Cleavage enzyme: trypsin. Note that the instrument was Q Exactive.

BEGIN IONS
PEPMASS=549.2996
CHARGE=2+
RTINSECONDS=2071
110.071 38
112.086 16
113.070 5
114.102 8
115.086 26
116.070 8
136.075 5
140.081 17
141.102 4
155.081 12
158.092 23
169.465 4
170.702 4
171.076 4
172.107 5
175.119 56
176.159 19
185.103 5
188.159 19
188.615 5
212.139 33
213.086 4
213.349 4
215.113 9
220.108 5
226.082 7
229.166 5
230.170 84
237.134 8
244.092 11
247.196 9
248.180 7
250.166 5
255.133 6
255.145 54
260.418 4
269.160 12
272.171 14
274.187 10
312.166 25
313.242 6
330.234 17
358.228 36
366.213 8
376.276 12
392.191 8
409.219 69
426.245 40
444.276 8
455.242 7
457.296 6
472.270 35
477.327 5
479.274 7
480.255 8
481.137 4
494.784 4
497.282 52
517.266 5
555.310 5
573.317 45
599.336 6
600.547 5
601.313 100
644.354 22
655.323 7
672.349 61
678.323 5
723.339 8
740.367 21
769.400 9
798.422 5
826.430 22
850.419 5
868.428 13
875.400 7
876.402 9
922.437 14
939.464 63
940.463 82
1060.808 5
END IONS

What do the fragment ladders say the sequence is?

Precursor record: m/z 549.2996 | charge 2+ | neutral mass 1096.585 Da.

y series read C-terminus first; origin at water plus a proton (19.018):
y1 175.119: +156.101 = R
y2 272.171: +97.052 = P
y4 426.245: +154.074 = a gap that fits G + P (order open)
y5 497.282: +71.037 = A
y7 740.367: +243.085 = a gap that fits D + Q, or E + N, or G + W (order open)
Step from the last y ion to MH+: 357.22 = Q with the terminal +229.16

b series read N-terminus first; origin at a proton (1.007):
b1 358.228: +357.221 = Q with the terminal +229.16
b2 472.270: +114.042 = N
b3 601.313: +129.043 = E
b4 672.349: +71.036 = A
b5 769.400: +97.051 = P
b6 826.430: +57.030 = G
What is left from the last b ion to MH+ less water: 253.15 = a gap that fits P + R (order open)

Calculated mass 1096.583 Da; matched peptide [TMT6plex]-QNEAPGPR.

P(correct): 99%
What each peak is: {"112.086": "immonium R-NH3", "155.081": "internal PG", "158.092": "y1-NH3", "175.119": "y1", "226.082": "internal NE-H2O", "230.170": "cleaved tag", "244.092": "internal NE", "255.145": "y2-NH3", "272.171": "y2", "312.166": "y3-NH3", "330.234": "a1", "358.228": "b1", "409.219": "y4-NH3", "426.245": "y4", "444.276": "a2", "455.242": "b2-NH3", "472.270": "b2", "480.255": "y5-NH3", "497.282": "y5", "573.317": "a3", "601.313": "b3", "644.354": "a4", "655.323": "b4-NH3", "672.349": "b4", "723.339": "y7-NH3", "740.367": "y7", "769.400": "b5", "826.430": "b6"}